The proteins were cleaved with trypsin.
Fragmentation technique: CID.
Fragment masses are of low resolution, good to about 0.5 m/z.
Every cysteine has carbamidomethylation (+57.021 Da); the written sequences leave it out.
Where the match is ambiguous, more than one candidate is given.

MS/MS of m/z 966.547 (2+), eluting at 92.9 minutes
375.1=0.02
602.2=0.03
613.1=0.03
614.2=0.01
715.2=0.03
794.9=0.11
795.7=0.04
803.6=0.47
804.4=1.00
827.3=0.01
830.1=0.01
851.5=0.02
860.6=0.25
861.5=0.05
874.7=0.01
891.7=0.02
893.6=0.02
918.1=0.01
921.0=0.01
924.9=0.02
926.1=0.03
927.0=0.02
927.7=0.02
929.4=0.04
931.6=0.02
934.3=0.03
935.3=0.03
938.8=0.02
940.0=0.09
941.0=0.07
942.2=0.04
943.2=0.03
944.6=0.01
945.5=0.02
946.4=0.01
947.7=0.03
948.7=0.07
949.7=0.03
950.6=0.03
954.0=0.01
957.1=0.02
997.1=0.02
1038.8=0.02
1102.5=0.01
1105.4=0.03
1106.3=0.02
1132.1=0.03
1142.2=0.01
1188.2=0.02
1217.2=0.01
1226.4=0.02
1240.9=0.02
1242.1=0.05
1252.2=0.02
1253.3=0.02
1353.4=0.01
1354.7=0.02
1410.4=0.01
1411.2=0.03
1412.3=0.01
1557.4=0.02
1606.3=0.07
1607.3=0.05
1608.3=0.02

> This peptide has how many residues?
Length: 17 residues.

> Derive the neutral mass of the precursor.
In daltons, 1931.079, from (m/z − 1.00728) × 2.

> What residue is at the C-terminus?
Lysine, i.e. K.

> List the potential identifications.
LVIPVGTFFQDLQVIDK [firm, 99%]

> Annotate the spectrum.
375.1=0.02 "n/a"
602.2=0.03 "y5"
613.1=0.03 "n/a"
614.2=0.01 "n/a"
715.2=0.03 "n/a"
794.9=0.11 "y14-H2O(2+)"
795.7=0.04 "n/a"
803.6=0.47 "n/a"
804.4=1.00 "y14(2+)"
827.3=0.01 "n/a"
830.1=0.01 "n/a"
851.5=0.02 "n/a"
860.6=0.25 "y15(2+)"
861.5=0.05 "n/a"
874.7=0.01 "n/a"
891.7=0.02 "n/a"
893.6=0.02 "n/a"
918.1=0.01 "n/a"
921.0=0.01 "n/a"
924.9=0.02 "n/a"
926.1=0.03 "n/a"
927.0=0.02 "n/a"
927.7=0.02 "n/a"
929.4=0.04 "n/a"
931.6=0.02 "n/a"
934.3=0.03 "n/a"
935.3=0.03 "n/a"
938.8=0.02 "n/a"
940.0=0.09 "n/a"
941.0=0.07 "n/a"
942.2=0.04 "n/a"
943.2=0.03 "n/a"
944.6=0.01 "n/a"
945.5=0.02 "n/a"
946.4=0.01 "n/a"
947.7=0.03 "n/a"
948.7=0.07 "n/a"
949.7=0.03 "n/a"
950.6=0.03 "n/a"
954.0=0.01 "n/a"
957.1=0.02 "n/a"
997.1=0.02 "n/a"
1038.8=0.02 "n/a"
1102.5=0.01 "n/a"
1105.4=0.03 "n/a"
1106.3=0.02 "n/a"
1132.1=0.03 "n/a"
1142.2=0.01 "n/a"
1188.2=0.02 "n/a"
1217.2=0.01 "n/a"
1226.4=0.02 "n/a"
1240.9=0.02 "n/a"
1242.1=0.05 "n/a"
1252.2=0.02 "n/a"
1253.3=0.02 "n/a"
1353.4=0.01 "n/a"
1354.7=0.02 "n/a"
1410.4=0.01 "n/a"
1411.2=0.03 "n/a"
1412.3=0.01 "n/a"
1557.4=0.02 "n/a"
1606.3=0.07 "n/a"
1607.3=0.05 "n/a"
1608.3=0.02 "n/a"

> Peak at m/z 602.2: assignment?
It is y5 at m/z 602.2: the last 5 residues (QVIDK), charge 1+.

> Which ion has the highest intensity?
Peak m/z 804.4 -> y14(2+): the last 14 residues (PVGTFFQDLQVIDK), charge 2+.